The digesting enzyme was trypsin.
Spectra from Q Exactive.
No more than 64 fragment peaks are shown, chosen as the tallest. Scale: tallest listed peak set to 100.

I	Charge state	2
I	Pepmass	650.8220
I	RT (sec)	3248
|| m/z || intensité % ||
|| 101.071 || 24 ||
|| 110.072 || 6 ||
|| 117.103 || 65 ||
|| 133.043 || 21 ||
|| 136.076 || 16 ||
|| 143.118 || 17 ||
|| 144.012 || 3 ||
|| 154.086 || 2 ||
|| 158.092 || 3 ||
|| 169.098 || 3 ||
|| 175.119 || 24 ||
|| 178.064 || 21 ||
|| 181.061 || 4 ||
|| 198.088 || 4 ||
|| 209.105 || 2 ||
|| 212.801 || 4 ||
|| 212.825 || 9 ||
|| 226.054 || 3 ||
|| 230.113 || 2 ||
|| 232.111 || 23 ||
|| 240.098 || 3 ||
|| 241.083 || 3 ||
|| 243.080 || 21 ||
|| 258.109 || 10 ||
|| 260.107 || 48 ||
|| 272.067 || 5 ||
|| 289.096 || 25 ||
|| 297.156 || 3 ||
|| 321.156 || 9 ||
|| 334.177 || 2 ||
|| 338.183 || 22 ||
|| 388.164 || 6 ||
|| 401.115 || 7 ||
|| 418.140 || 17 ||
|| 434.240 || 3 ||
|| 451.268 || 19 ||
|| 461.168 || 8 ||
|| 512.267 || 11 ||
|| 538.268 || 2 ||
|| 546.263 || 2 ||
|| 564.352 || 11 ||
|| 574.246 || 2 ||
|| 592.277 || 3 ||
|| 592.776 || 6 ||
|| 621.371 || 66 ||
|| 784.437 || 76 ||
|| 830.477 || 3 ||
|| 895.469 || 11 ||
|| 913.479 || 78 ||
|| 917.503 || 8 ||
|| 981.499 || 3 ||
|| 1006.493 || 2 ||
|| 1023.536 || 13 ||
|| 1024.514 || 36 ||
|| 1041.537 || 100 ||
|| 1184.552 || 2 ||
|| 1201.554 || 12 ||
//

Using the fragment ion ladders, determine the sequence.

The precursor appears at m/z 650.8220 with charge 2+; its neutral mass is 1299.629 Da.

Stepping through the y ions from the C-terminus, beginning from water plus a proton (19.018):
y1 175.119: +156.101 = R
y2 338.183: +163.064 = Y
y3 451.268: +113.085 = L/I
y4 564.352: +113.084 = L/I
y5 621.371: +57.019 = G
y6 784.437: +163.066 = Y
y7 913.479: +129.042 = E
y8 1041.537: +128.058 = Q
From the final y ion to the whole peptide (MH+): 259.10 = a gap that may be C(+57.02) + V, or M + Q (this step gives no order)

b ions, from the N-terminus, starting at a proton (1.007):
b2 260.107: +259.100 = a gap that may be C(+57.02) + V, or M + Q (this step gives no order)
b3 388.164: +128.057 = Q

These singly charged ions give only part of the sequence: (259.100 Da)QEYGLLYR. L is written for L/I.

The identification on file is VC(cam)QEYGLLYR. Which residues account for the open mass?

Gap 259.100 -> VC(cam) (259.099)
Total: 1299.628 Da calculated, 1299.629 Da from the precursor.

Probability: 0.99
Peak identities:
ion	m/z
Imm-Q	101.071
Imm-C(cam)	133.043
Imm-Y	136.076
y1-NH3	158.092
y1	175.119
int. QE-CO	230.113
a2	232.111
int. QE-H2O	240.098
int. QE	258.109
b2	260.107
int. C(cam)Q	289.096
y2-NH3	321.156
int. YGL	334.177
y2	338.183
b3	388.164
int. C(cam)QE	418.140
y3-NH3	434.240
y3	451.268
y8-H2O 2+	512.267
y4	564.352
y9-H2O 2+	592.277
y9-NH3 2+	592.776
y5	621.371
y6	784.437
y7-H2O	895.469
y7	913.479
y8-H2O	1023.536
y8-NH3	1024.514
y8	1041.537
y9-NH3	1184.552